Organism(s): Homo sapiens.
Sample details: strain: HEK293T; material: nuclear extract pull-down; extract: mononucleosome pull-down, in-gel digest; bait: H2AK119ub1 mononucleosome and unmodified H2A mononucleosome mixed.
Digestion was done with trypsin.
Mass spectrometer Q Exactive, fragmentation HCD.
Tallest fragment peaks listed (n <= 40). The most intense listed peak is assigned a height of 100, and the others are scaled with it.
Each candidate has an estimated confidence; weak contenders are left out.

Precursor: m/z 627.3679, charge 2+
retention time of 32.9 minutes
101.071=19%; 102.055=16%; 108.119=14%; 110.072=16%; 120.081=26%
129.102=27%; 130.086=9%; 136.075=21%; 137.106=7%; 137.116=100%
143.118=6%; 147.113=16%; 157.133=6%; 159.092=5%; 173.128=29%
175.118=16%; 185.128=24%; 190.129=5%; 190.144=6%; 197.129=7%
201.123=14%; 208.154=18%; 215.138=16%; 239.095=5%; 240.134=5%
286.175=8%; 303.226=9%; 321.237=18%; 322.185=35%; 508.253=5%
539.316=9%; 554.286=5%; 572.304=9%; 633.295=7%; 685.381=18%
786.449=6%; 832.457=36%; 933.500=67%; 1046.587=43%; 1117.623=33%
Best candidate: K[+8.0142]AITFLQSATR[+10.0083]
ID confidence: 99%
Other possibilities: n/a
Formula: C43[13C]12H94N10[15N]6O16
Calculated mass: 1252.7258 Da
Taxon: Homo sapiens
Stretches of unproven order: Q7-A9
Identified fragments: 185.13 = y1, 286.18 = y2, 572.30 = y5, 685.38 = y6, 832.46 = y7, 933.50 = y8, 1046.59 = y9, 1117.62 = y10, 208.15 = b2, 321.24 = b3, 554.29 = y5-H2O, 190.14 = b2-H2O, 303.23 = b3-H2O, 197.13 = IT-H2O internal, 215.14 = IT internal, 101.07 = Q immonium, 120.08 = F immonium